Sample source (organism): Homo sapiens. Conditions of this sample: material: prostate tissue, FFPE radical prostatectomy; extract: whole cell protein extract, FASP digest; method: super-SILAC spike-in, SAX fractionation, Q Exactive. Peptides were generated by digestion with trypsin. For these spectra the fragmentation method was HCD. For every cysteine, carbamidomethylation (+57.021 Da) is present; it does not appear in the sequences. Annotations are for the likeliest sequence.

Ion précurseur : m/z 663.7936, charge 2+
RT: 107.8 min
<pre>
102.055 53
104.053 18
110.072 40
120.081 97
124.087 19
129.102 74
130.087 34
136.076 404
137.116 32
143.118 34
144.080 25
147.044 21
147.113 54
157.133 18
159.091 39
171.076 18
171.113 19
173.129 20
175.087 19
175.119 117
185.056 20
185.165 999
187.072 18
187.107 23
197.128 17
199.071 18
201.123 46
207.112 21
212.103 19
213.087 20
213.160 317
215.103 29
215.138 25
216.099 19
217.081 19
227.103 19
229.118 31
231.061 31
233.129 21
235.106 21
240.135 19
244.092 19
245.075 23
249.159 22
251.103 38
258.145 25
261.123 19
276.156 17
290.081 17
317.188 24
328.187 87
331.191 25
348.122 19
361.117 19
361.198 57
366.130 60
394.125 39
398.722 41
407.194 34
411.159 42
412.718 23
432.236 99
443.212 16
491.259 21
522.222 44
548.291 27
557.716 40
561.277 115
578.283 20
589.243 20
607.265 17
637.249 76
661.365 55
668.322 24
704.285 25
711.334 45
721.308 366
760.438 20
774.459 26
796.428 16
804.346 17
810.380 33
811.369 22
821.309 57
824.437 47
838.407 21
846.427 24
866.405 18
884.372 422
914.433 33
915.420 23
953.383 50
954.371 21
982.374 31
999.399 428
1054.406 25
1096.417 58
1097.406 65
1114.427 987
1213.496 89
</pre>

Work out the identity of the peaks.
185.165 is a2, 1114.427 is y8, 999.399 is y7, 884.372 is y6, 136.076 is imm(Y), 721.308 is y5, 213.160 is b2, 175.119 is y1, 561.277 is y4, 432.236 is y3, 1213.496 is y9, 328.187 is b3, 1097.406 is y8-17, 1096.417 is y8-18, 361.198 is y2, 102.055 is imm(E), 557.716 is y8^2, 159.091 is imm(W), 394.125 is internal DN(deam)Y, 982.374 is y7-17, 231.061 is internal DN(deam), 215.103 is internal VD, 704.285 is y5-17, 187.107 is internal VD-28, 361.117 is internal CEA, 290.081 is internal CE, 443.212 is b4

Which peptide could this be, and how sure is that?
LVDN(deam)YCEAWR
Probability: 99%

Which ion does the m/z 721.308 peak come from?
Assignment for m/z 721.308: y5, i.e. the last 5 residues (CEAWR), charge 1+.

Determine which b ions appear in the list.
b2, b3 and b4.